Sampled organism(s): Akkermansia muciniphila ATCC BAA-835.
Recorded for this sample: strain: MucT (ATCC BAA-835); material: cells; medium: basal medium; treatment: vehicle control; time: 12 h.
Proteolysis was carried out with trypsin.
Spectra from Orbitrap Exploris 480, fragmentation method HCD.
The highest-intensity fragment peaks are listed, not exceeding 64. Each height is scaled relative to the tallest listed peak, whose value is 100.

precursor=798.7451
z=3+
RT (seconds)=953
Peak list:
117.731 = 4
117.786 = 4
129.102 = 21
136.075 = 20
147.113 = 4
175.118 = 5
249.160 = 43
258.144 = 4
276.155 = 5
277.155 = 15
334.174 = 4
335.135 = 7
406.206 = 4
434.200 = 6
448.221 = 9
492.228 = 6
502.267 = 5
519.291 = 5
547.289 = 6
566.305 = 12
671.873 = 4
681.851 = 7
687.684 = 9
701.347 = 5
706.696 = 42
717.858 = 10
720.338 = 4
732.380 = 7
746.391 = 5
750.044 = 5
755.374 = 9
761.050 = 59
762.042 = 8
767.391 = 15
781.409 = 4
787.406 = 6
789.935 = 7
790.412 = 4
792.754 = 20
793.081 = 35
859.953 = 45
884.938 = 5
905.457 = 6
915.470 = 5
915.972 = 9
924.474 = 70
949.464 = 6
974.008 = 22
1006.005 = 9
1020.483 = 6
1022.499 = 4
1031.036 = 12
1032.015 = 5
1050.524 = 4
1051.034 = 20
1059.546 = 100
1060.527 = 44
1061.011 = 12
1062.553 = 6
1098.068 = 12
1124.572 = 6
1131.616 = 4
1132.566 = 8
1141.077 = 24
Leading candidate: IYGNVEGKVTSDRCELKQQAR, very strong, 99%
Modifications: none | Elemental formula: C100H168N32O34S | Calculated monoisotopic mass: 2393.2121 Da | Intensity explained: 73% | Backbone bonds with an ion: 11 of 20 | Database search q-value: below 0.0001 | Protein: Polymer-forming cytoskeletal protein (Amuc_1317, B2URQ6) | Protein's organism: Akkermansia muciniphila | Precursor neutral mass: 2393.213 Da | Residues the ladder does not order: G7-K8, T10-D12, R13-K17, Q18-A20
Marked peaks:
y19++: 1059.546
y16++: 924.474
y20+++: 761.050
y15++: 859.953
a2+: 249.160
y19+++: 706.696
parent-NH3+++: 793.081
y20++: 1141.077
y17++: 974.008
Y immonium: 136.075
y19-NH3++: 1051.034
parent-H2O+++: 792.754
y13++: 767.391
b2+: 277.155
y18++: 1031.036
y9++: 566.305
y12++: 717.858
b4+: 448.221
y18+++: 687.684
y16-NH3++: 915.972
y20-NH3++: 1132.566
int(YGN): 335.135
b5+: 547.289
int(YGNV): 434.200
a5+: 519.291
y16-H2O++: 915.470
y1+: 175.118
y4+: 502.267
b13-H2O++: 701.347
b3+: 334.174
y18-NH3++: 1022.499
y19-H2O++: 1050.524
y9+: 1131.616